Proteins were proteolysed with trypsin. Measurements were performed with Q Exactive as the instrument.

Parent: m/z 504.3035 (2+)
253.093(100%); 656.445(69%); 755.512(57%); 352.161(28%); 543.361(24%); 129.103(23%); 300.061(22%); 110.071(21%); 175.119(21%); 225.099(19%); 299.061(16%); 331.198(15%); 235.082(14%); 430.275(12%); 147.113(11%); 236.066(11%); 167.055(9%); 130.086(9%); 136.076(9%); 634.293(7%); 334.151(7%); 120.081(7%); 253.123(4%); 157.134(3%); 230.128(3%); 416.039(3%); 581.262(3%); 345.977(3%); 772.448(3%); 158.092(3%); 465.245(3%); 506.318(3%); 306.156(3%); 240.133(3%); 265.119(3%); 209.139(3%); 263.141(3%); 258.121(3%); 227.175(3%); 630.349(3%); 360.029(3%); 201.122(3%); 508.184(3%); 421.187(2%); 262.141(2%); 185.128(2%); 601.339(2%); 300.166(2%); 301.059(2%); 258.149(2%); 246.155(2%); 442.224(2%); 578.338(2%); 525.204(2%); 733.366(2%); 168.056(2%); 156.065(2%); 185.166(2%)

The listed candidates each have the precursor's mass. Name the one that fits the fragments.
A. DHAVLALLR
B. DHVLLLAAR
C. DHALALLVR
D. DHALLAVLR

B fits best. Matched b and y ion counts: 3 for A, 9 for B, 3 for C and 3 for D.

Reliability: 99%
Annotation:
| m/z | ion |
|---|---|
| 175.12 | y1 |
| 246.16 | y2 |
| 430.28 | y4 |
| 543.36 | y5 |
| 656.45 | y6 |
| 755.51 | y7 |
| 253.09 | b2 |
| 352.16 | b3 |
| 465.25 | b4 |
| 158.09 | y1-NH3 |
| 300.17 | y3-NH3 |
| 235.08 | b2-H2O |
| 334.15 | b3-H2O |
| 225.10 | a2 |
| 157.13 | int LA-CO |
| 185.13 | int LA |
| 227.18 | int LL |
| 110.07 | Imm-H |